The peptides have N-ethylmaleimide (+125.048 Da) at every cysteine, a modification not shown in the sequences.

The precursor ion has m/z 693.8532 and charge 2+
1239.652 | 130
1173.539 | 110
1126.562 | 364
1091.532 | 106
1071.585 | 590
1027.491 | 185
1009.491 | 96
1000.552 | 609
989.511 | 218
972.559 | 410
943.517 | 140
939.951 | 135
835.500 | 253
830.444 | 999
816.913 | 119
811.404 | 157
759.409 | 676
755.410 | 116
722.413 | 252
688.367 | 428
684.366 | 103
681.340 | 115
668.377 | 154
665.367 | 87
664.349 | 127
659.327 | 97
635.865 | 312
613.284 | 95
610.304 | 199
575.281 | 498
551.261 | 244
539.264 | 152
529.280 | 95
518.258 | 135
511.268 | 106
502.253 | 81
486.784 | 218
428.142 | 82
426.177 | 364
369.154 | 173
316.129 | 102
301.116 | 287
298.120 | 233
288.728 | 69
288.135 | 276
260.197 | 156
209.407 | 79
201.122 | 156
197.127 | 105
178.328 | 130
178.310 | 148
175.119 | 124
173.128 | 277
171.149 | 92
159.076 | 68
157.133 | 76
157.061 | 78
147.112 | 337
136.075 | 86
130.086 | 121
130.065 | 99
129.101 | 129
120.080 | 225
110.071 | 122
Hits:
1) EWAGLAALGGGAADK, 99%
Calculated monoisotopic mass: 1385.6939 Da
Precursor error: -1.5 ppm
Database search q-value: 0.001
From protein: Proteophosphoglycan ppg4 (FGENESH: predicted gene_2.126, A0A0K3CD34)
Taxon: Rhodotorula toruloides
Precursor neutral mass: 1385.692 Da
Order taken from the database: E1-W2, G10-D14
Annotation: y1-18 (129.101), y1-17 (130.086), y1 (147.112), a2 (288.135), b2-18 (298.120), b2 (316.129), b3-18 (369.154), b4-18 (426.177), y6 (518.258), b5-18 (539.264), y7 (575.281), b6-18 (610.304), b7-18 (681.340), y8 (688.367), y9 (759.409), y10 (830.444), y11 (943.517), y12 (1000.552), y13 (1071.585), y14-18 (1239.652)

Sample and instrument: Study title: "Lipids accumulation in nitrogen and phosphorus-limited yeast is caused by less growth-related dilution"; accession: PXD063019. Species in the dataset: Yarrowia lipolytica and Rhodotorula toruloides. Conditions of this sample: strain: IFO0880; material: cells; method: label-free data-dependent acquisition, Orbitrap Fusion Lumos. Peptides were produced with trypsin as the protease. These are HCD spectra.